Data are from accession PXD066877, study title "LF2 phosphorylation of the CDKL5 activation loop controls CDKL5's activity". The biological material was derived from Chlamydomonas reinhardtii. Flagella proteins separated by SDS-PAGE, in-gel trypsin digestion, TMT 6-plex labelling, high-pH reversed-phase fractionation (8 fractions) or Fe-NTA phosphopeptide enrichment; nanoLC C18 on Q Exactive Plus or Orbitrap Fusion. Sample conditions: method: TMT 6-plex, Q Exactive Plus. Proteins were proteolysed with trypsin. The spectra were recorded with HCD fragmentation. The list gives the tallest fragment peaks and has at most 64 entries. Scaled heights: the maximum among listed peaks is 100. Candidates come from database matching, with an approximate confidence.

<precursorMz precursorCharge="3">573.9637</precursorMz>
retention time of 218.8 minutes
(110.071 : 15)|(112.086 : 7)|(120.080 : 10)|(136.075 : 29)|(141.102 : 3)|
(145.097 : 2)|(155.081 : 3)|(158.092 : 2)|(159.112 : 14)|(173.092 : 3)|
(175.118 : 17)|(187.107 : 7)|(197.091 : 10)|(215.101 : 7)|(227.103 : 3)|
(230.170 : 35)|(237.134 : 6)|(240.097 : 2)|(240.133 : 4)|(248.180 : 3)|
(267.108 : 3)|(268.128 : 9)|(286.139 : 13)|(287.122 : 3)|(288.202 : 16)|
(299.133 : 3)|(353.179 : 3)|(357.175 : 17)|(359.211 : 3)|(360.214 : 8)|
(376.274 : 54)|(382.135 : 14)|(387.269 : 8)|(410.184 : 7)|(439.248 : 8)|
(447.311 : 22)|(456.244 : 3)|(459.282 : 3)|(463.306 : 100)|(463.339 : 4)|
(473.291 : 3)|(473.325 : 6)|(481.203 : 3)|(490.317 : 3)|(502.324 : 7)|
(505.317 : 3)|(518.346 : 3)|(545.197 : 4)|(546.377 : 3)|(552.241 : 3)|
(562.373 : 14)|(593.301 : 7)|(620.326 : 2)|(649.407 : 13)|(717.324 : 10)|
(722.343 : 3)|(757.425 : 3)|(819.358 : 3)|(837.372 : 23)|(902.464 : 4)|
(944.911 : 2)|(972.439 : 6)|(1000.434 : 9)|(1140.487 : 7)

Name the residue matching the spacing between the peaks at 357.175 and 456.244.
Gap: 99.069 | Match: valine (V) | Residue mass: 99.068

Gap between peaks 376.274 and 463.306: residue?
A gap of 87.032 fits serine (S), residue mass 87.032.

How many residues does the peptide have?
Its length is 14 residues.

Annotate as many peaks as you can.
376.27  y1 +K(+229.16)
463.31  y2 +S
562.37  y3 +V
649.41  y4 +S
215.10  b2 +(+42.01)-AT
286.14  b3 +A
357.18  b4 +A
456.24  b5 +V
593.30  b6 +H
722.34  b7 +E
837.37  b8 +D
1000.43  b9 +Y
197.09  b2-H2O
268.13  b3-H2O
819.36  b8-H2O
410.18  b8-H2O^2
1140.49  b11-H2O
187.11  a2
972.44  a9
145.10  int(TA-CO)
155.08  int(TA-H2O)
173.09  int(TA)
237.13  int(VH)
267.11  int(HE)
382.14  int(HED)
481.20  int(VHED)
545.20  int(HEDY)
110.07  Imm-H
136.08  Imm-Y
230.17  cleaved tag

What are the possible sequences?
(+42.01)-ATAAVHEDYASVSK(+229.16), probability 99%